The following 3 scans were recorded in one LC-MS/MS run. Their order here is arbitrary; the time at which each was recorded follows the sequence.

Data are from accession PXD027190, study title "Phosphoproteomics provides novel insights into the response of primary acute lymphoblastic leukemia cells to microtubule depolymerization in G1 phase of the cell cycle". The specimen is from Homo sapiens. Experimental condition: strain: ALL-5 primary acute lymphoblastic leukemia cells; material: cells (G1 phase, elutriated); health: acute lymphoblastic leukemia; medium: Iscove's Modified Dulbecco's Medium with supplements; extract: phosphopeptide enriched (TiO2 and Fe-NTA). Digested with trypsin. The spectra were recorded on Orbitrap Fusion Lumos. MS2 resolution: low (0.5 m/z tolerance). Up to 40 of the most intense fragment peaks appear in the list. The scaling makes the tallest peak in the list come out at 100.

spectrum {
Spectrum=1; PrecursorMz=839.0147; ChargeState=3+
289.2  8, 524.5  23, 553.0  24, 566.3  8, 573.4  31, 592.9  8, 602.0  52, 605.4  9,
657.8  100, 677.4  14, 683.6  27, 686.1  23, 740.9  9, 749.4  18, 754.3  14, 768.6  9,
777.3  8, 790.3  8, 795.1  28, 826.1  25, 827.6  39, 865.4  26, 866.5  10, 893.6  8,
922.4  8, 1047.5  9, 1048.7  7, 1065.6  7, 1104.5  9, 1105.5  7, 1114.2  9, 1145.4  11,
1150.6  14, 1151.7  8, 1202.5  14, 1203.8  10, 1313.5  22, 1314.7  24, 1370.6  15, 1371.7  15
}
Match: [TMT6plex]-NM[Oxidation]GGPYGGGNYGPGGSGGS[Phospho]GGYGGR (85%) / [TMT6plex]-NM[Oxidation]GGPYGGGNYGPGGS[Phospho]GGSGGYGGR (15%)
Same sequence; the site is what is uncertain.
Fragment matches (best match): y3 289.2, y12^2 or y13-98^2 524.5, y14-98^2 553.0, y6 566.3, y13^2 573.4, y14-18^2 592.9, y14^2 602.0, b4 605.4, b11^2 657.8, y15^2 683.6, b12^2 686.1, y9-98 749.4, b14-18^2 or b14-17^2 754.3, y17^2 768.6, y19-98^2 777.3, y8 790.3, y19^2 or b16-18^2 826.1, b6 865.4, b6+i 866.5, b7 922.4, y13-98 1047.5, y14-98 1104.5, y14-98+i 1105.5, b22^2 1114.2, y13 1145.4, b10 1150.6, b10+i 1151.7, y14 1202.5, b11 1313.5, b12 1370.6, b12+i 1371.7
RT: 19.6 min

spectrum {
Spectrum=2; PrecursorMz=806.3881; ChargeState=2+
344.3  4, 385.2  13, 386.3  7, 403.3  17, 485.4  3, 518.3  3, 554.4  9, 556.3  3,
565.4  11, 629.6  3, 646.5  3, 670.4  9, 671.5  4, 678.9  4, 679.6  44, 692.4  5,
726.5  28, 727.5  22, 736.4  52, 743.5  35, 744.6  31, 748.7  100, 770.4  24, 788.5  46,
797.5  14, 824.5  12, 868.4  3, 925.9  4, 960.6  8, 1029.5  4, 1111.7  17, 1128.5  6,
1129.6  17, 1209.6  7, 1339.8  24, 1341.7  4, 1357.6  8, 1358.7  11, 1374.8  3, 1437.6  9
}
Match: [TMT6plex]-RVS[Phospho]GDAAQDLDR (99%)
Fragment matches: y3-18 385.2, y3 403.3, b2 485.4, y4 518.3, b3-98 554.4, b9-98^2 556.3, y5-17 629.6, y5 646.5, b11-98^2 670.4, b4-17 692.4, b5-98 726.5, y7-18 770.4, y7 788.5, b5 824.5, b7-98 868.4, y9 960.6, y10-98 1029.5, b9-98 1111.7, y11-98 1128.5, b11-98 1339.8, b11 1437.6
RT: 16.6 min

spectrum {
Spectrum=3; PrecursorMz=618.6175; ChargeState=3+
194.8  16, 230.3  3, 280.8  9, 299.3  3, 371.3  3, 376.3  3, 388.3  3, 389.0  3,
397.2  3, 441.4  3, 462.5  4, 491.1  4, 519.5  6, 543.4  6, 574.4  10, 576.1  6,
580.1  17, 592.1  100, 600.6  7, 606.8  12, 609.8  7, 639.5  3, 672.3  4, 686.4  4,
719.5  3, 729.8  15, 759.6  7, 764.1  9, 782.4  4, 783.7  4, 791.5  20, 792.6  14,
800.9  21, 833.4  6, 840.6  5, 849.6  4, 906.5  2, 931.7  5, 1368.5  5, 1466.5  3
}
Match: [TMT6plex]-S[Phospho]GYSLNFSEGDGRR (85%) / [TMT6plex]-SGYS[Phospho]LNFSEGDGRR (10%)
Same sequence; the site is what is uncertain.
Fragment matches (best match): y3^2 194.8, y5^2 280.8, y3-17 371.3, y3 388.3, y7^2 389.0, b1 397.2, y8^2 462.5, y9^2 519.5, y5-17 543.4, b8-18^2 574.4, y10^2 576.1, y6-17 672.3, b4-18 686.4, b5-98 719.5, y13^2 729.8, b13-98^2 791.5, b6-98 833.4, b13^2 840.6, y8-17 906.5, b11-98 1368.5, b11 1466.5
RT: 23.0 min